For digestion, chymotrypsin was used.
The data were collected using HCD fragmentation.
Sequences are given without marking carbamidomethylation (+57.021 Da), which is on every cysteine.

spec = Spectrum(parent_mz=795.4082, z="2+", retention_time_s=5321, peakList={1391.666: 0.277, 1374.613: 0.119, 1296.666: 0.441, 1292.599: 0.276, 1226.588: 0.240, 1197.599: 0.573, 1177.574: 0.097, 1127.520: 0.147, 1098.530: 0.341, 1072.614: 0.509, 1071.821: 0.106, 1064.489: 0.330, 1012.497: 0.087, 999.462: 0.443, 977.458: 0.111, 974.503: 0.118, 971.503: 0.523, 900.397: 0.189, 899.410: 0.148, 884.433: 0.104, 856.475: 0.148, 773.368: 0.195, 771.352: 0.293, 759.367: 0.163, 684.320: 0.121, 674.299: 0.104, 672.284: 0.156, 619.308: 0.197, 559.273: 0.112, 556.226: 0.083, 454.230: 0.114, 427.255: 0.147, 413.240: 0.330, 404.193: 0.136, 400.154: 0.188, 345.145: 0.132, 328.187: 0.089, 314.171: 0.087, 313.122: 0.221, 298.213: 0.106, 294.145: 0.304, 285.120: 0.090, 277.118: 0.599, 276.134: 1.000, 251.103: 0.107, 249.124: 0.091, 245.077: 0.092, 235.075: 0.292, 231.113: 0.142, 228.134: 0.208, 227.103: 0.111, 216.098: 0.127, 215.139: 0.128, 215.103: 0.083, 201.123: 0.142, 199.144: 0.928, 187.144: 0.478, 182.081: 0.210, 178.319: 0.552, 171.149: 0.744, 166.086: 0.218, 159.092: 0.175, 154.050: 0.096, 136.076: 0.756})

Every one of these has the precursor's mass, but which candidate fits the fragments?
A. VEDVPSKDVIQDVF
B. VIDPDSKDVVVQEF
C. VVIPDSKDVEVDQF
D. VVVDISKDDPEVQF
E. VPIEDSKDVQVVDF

D; VVVDISKDDPEVQF.

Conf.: near certain
Fragment annotation: 166.09 = y1 | 294.15 = y2 | 619.31 = y5 | 977.46 = y8 | 1064.49 = y9 | 1177.57 = y10 | 1292.60 = y11 | 1391.67 = y12 | 199.14 = b2 | 298.21 = b3 | 413.24 = b4 | 856.48 = b8 | 971.50 = b9 | 1197.60 = b11 | 1296.67 = b12 | 276.13 = y2-H2O | 277.12 = y2-NH3 | 171.15 = a2 | 314.17 = int. VVD | 328.19 = int. VDI | 427.26 = int. VVDI | 454.23 = int. PEVQ